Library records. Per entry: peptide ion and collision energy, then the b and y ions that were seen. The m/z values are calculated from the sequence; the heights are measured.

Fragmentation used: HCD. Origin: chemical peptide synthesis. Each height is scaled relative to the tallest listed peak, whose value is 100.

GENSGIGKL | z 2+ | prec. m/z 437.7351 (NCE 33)
317.218 | 100 "y3"; 187.071 | 85 "b2"
688.399 | 48 "y7"; 487.324 | 44 "y5"
574.356 | 40 "y6"; 260.197 | 31 "y2"
132.102 | 20 "y1"; 430.302 | 20 "y4"
372.188 | 11 "b8^2"; 301.114 | 10 "b3"
388.146 | 5 "b4"; 445.168 | 4 "b5"
287.682 | 1 "y6^2"

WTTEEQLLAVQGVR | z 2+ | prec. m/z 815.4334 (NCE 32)
742.457 | 100 "y7"; 629.373 | 96 "y6"
855.541 | 64 "y8"; 983.600 | 58 "y9"
1342.733 | 53 "y12"; 1112.642 | 50 "y10"
558.336 | 42 "y5"; 459.267 | 38 "y4"
1241.685 | 30 "y11"; 175.119 | 18 "y1"
288.134 | 18 "b2"; 331.209 | 17 "y3"
1443.780 | 17 "y13"; 647.267 | 5 "b5"
518.225 | 4 "b4"; 775.326 | 4 "b6"
888.410 | 3 "b7"; 274.187 | 2 "y2"
389.182 | 2 "b3"; 1001.494 | 1 "b8"

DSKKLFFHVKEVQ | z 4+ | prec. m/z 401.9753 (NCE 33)
147.076 | 100 "y1"; 502.272 | 90 "b8^2"
551.806 | 59 "b9^2"; 453.919 | 38 "b11^3"
503.282 | 31 "y4"; 680.375 | 31 "b11^2"
486.942 | 26 "b12^3"; 459.256 | 23 "b4"
615.853 | 18 "b10^2"; 370.208 | 15 "y6^2"
572.340 | 15 "b5"; 203.066 | 13 "b2"
335.184 | 10 "b8^3"; 497.289 | 10 "y12^3"
602.351 | 10 "y5"; 246.145 | 8 "y2"
286.674 | 8 "b5^2"; 331.161 | 8 "b3"
410.905 | 8 "b10^3"; 517.277 | 8 "y8^2"
719.409 | 8 "b6"; 360.208 | 5 "b6^2"
433.742 | 5 "b7^2"; 443.743 | 5 "y7^2"
573.819 | 5 "y9^2"; 739.410 | 5 "y6"
866.477 | 5 "b7"; 1003.536 | 5 "b8"
1102.604 | 5 "b9"

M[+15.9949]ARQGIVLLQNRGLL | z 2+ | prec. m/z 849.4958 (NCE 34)
775.978 | 100 "y14^2"; 1025.647 | 63 "y9"
926.578 | 55 "y8"; 1195.752 | 52 "y11"
813.494 | 50 "y7"; 1323.811 | 47 "y12"
700.410 | 30 "y6"; 698.896 | 23 "b12^2"
772.413 | 22 "b7"; 885.497 | 20 "b8"
572.352 | 18 "y5"; 740.460 | 18 "y13^2"
998.582 | 18 "b9"; 375.181 | 15 "b3"
1138.731 | 15 "y10"; 783.948 | 13 "b14^2"
219.080 | 12 "b2"; 443.252 | 8 "b8^2"
458.309 | 8 "y4"; 1126.640 | 8 "b10"
245.186 | 7 "y2"; 673.345 | 7 "b6"
386.710 | 5 "b7^2"; 727.406 | 5 "b13^2"
132.102 | 3 "y1"; 503.239 | 3 "b4"
1240.683 | 3 "b11"; 302.207 | 2 "y3"
499.794 | 2 "b9^2"